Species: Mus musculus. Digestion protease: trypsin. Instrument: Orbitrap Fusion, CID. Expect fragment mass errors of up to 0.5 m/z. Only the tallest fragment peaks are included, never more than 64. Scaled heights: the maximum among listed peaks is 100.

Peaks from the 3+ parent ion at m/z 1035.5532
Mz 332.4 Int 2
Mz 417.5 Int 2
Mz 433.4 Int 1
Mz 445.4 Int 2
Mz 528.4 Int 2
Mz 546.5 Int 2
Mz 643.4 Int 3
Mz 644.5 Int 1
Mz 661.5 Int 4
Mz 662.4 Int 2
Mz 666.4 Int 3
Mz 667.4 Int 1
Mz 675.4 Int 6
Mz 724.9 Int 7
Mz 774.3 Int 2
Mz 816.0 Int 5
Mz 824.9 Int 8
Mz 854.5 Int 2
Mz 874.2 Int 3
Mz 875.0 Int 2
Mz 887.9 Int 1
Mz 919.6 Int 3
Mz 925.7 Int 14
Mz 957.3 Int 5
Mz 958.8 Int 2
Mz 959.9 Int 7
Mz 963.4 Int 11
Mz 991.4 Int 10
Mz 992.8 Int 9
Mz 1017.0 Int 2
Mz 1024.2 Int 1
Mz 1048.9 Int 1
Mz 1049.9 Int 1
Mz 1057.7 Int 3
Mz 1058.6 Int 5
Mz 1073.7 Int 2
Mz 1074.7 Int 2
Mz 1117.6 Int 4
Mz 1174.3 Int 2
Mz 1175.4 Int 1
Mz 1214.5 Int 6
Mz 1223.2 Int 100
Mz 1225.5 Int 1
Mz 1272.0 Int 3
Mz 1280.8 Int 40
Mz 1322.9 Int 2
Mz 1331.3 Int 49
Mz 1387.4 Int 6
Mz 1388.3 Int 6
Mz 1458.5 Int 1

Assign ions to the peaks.
528.4: b5-H2O
643.4: b6-H2O
644.5: b6-H2O isotope
661.5: b6
662.4: b6 isotope
666.4: y5
667.4: y5 isotope
774.3: y11++
824.9: y12++
854.5: b8-H2O
874.2: y13++
991.4: y8
1057.7: b18++
1174.3: y19++
1387.4: y23++

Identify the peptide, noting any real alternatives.
FAILTDPNSNDGLVTVVK(tmt)PIDFETNR (confidence 0.99)

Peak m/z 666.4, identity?
The signal at m/z 666.4 is annotated y5: the last 5 residues (FETNR), charge 1+.

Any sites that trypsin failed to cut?
No missed cleavages.

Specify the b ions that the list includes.
b6 and b18.

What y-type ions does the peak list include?
y5, y8, y11, y12, y13, y19 and y23.